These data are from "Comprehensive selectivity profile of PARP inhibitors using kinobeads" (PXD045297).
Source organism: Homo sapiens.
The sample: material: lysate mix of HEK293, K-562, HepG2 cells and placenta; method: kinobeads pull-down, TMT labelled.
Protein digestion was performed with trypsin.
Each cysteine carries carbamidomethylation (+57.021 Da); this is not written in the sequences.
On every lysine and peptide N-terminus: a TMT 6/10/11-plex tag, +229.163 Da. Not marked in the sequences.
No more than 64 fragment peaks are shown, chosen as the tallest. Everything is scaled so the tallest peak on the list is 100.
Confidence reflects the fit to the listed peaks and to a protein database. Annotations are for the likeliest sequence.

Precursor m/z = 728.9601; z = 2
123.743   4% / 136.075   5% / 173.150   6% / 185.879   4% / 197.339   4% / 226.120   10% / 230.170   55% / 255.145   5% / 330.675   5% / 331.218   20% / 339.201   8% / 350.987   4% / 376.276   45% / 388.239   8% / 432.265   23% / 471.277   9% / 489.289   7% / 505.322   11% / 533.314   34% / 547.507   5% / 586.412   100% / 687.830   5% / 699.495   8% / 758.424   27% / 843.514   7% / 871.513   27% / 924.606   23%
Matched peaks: 376.276 is y1 +K, 586.412 is y3 +PI, 699.495 is y4 +I, 924.606 is y6 +PQ, 331.218 is b1 +T, 432.265 is b2 +T, 533.314 is b3 +T, 758.424 is b5 +PQ, 871.513 is b6 +I, 505.322 is a3, 843.514 is a6, 226.120 is internal PQ, 339.201 is internal PQI, 230.170 is cleaved tag
Leading candidate: TTTPQIPIK (99%)
PTMs: only the fixed ones
Monoisotopic mass: 1455.9067 Da
Precursor mass error: -0.7 ppm
Share of listed intensity explained: 85%
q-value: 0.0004
Termini: one end was not made by the enzyme
Order not fixed by the main ion series: P4-Q5, P7-I8